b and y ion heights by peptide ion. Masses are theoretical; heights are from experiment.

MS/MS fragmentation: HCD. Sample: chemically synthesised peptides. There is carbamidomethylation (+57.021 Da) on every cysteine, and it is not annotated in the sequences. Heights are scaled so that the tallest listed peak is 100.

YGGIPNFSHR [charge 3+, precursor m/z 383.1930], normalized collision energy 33
156.593 2 y2++
175.119 70 y1
200.109 4 y3++
221.092 23 b2
273.643 2 y4++
278.114 27 b3
312.178 28 y2
330.664 3 y5++
379.191 29 y6++
391.198 5 b4
399.210 51 y3
488.250 2 b5
546.278 54 y4
660.321 75 y5
757.374 100 y6

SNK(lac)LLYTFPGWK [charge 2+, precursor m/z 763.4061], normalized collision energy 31
147.113 16 y1
202.082 27 b2
333.192 14 y2
368.195 4 y6++
390.214 3 y3
402.198 81 b3
487.266 100 y4
515.282 6 b4
628.366 7 b5
634.335 25 y5
735.382 25 y6
898.446 55 y7
1011.530 36 y8
1124.614 17 y9
1193.620 1 b10
1324.730 5 y10

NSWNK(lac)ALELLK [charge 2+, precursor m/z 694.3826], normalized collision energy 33
147.113 100 y1
202.082 26 b2
260.197 28 y2
373.281 17 y3
388.162 13 b3
502.324 17 y4
615.408 17 y5
686.445 42 y6
886.561 40 y7
1000.604 78 y8
1186.683 24 y9

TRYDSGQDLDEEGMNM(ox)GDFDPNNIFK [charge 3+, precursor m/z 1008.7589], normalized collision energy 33
147.113 25 y1
294.181 30 y2
536.246 12 b4
576.252 6 b10++
623.278 10 b5
732.404 100 y6
808.348 19 y14++
808.358 19 b7
847.431 11 y7
923.385 51 b8
994.499 16 y8
1036.469 22 b9
1109.526 7 y9
1151.496 52 b10
1166.548 36 y10
1280.539 19 b11
1313.583 9 y11
1409.582 24 b12
1466.603 17 b13
1597.643 15 b14

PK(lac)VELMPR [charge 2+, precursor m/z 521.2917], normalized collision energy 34
175.119 21 y1
272.172 13 y2
298.176 44 b2
397.245 11 b3
403.212 8 y3
472.765 3 y7++
516.296 23 y4
526.287 3 b4
639.371 3 b5
645.339 45 y5
744.407 100 y6
944.523 55 y7

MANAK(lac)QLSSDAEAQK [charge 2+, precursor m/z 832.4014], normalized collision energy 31
147.113 28 y1
203.085 27 b2
275.171 18 y2
317.128 62 b3
346.208 28 y3
388.165 41 b4
475.251 22 y4
502.247 1 b9++
546.288 20 y5
588.281 21 b5
595.280 2 b11++
661.315 19 y6
674.341 2 y12++
716.340 9 b6
748.347 39 y7
766.881 3 y14++
829.424 18 b7
835.379 100 y8
916.456 2 b8
948.463 73 y9
1003.488 2 b9
1076.522 59 y10
1189.552 2 b11
1276.638 35 y11
1347.675 13 y12
1389.631 2 b13
1461.718 4 y13
1532.755 2 y14

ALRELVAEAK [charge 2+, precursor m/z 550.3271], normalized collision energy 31
147.113 79 y1
185.128 52 b2
218.150 98 y2
341.230 5 b3
347.193 12 y3
418.230 14 y4
441.756 5 b8++
458.267 4 y8++
470.272 7 b4
477.274 1 b9++
514.809 3 y9++
517.298 8 y5
583.356 8 b5
682.425 17 b6
753.462 40 b7
759.425 10 y7
882.504 100 b8
915.526 1 y8
953.541 38 b9
1028.610 1 y9

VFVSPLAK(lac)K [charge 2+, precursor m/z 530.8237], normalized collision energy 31
147.113 8 y1
247.144 100 b2
314.705 16 y5++
346.213 10 b3
347.229 23 y2
358.221 4 y6++
407.755 1 y7++
418.266 16 y3
433.245 5 b4
481.289 1 y8++
628.403 56 y5
715.435 67 y6
814.503 75 y7
961.572 16 y8

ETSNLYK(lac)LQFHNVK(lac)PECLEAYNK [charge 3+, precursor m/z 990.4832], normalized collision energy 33
147.113 100 y1
231.098 31 b2
261.156 49 y2
424.219 54 y3
495.256 50 y4
624.299 39 y5